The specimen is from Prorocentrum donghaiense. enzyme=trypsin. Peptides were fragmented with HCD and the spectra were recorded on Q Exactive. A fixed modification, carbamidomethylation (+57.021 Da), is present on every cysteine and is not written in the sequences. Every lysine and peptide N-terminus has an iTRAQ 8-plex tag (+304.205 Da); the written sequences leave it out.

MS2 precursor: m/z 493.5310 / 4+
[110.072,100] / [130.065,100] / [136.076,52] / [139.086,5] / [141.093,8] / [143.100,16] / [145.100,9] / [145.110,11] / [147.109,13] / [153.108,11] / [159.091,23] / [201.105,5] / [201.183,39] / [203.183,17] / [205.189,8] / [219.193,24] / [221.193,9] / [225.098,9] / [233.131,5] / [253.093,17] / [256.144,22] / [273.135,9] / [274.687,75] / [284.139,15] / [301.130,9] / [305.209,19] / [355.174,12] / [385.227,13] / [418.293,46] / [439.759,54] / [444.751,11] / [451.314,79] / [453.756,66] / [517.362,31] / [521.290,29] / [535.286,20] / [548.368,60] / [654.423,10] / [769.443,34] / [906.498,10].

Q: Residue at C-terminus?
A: K, lysine.

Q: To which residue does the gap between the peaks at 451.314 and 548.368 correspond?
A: The step is 97.054; proline (P) has residue mass 97.053 and matches it.

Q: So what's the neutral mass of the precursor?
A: 1970.095 Da, from (m/z − 1.00728) × 4.

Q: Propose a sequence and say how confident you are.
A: {"IVHDHYPWAPK": "99%"}

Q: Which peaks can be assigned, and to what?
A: {"immonium H": 110.072, "y1": 451.314, "y2++": 274.687, "b5++": 453.756, "y2": 548.368, "immonium Y": 136.076, "b1": 418.293, "b4": 769.443, "b2": 517.362, "immonium W": 159.091, "int PW-CO": 256.144, "b6++": 535.286, "intact tag": 305.209, "int HD": 253.093, "int PW": 284.139, "b4++": 385.227, "int PWA": 355.174, "b5-H2O++": 444.751, "b3": 654.423, "b5": 906.498, "int HD-CO": 225.098, "int HY": 301.130, "int HY-CO": 273.135}